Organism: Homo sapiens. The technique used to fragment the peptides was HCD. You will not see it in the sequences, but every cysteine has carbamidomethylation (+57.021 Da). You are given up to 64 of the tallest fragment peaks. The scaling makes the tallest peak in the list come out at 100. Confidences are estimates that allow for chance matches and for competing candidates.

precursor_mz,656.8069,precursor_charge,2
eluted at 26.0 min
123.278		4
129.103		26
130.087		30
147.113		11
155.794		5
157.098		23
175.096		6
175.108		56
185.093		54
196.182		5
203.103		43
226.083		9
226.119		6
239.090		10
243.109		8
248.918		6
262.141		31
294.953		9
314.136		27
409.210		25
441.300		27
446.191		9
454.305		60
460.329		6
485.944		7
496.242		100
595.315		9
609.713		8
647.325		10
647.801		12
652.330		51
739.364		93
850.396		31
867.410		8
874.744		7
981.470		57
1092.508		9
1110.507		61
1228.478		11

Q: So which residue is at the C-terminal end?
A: It is lysine (K).

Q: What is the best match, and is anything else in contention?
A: TTENQSGVSFDK
Est. probability: 0.99

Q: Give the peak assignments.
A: 147.113: y1; 262.141: y2; 409.210: y3; 496.242: y4; 595.315: y5; 652.330: y6; 739.364: y7; 981.470: y9; 1110.507: y10; 203.103: b2; 446.191: b4; 129.103: y1-H2O; 130.087: y1-NH3; 850.396: y8-NH3; 1092.508: y10-H2O; 185.093: b2-H2O; 314.136: b3-H2O; 175.108: a2; 647.801: precursor-H2O 2+; 157.098: int. GV; 243.109: int. NQ

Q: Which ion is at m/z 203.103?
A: The ion at m/z 203.103 is b2, corresponding to the first 2 residues (TT), charge 1+.

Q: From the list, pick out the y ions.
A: y1, y2, y3, y4, y5, y6, y7, y9 and y10.

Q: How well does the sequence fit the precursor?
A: Computed m/z 656.8044, giving +3.8 ppm error.

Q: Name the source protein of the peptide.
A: Sodium/potassium-transporting ATPase subunit alpha-1 (ATP1A1, P05023), residues 402 to 413.